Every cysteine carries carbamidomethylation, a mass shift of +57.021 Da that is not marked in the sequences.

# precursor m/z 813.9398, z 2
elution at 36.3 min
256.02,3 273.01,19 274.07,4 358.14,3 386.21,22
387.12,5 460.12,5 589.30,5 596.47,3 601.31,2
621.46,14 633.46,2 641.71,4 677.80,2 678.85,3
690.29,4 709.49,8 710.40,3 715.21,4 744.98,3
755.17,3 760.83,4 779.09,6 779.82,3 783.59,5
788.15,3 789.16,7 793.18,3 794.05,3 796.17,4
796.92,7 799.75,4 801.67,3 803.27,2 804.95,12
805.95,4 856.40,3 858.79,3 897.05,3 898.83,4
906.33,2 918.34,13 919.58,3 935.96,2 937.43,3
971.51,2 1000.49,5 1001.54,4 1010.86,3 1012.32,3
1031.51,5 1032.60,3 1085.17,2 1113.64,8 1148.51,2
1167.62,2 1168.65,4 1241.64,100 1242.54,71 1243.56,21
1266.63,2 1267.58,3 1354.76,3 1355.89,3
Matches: {"NSAIPLLDLTEVDAR": "confident"}
Molecular formula: C70H119N19O25 | Monoisotopic mass: 1625.8625 Da | Error: +1.6 ppm | Intensity explained: 65% | Backbone bonds with an ion: 8 of 14 | From protein: 2,3,4,5-tetrahydropyridine-2,6-dicarboxylate N-acetyltransferase (dapH, A0AAC9QU90) | Species: Eubacterium limosum
Peak assignments:
b3-NH3 256.02
b3 273.01
a4 358.14
b4 386.21
b4 M+1 387.12
y4 460.12
y5 589.30
y11²⁺ 621.46
y6 690.29
b7 709.49
b7 M+1 710.40
prec-H2O²⁺ 804.95
y8 918.34
b9 937.43
y9 1031.51
y9 M+1 1032.60
b11 1167.62
y11 1241.64
y11 M+1 1242.54
b12 1266.63
y12 1354.76
y12 M+1 1355.89

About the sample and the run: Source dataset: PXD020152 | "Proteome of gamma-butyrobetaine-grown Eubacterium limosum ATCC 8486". The biological material was derived from Eubacterium limosum. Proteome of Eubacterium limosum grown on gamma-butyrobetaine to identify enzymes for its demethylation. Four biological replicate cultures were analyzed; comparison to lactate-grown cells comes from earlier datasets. Sample conditions: strain: ATCC 8486; genome: CP019962.1; material: cells; treatment: gamma-butyrobetaine as growth substrate; dose: 50 mM; medium: defined anaerobic low salt medium. The protein sample was treated with trypsin for digestion. The spectra were recorded on Orbitrap Fusion. Expect fragment mass errors of up to 0.5 m/z.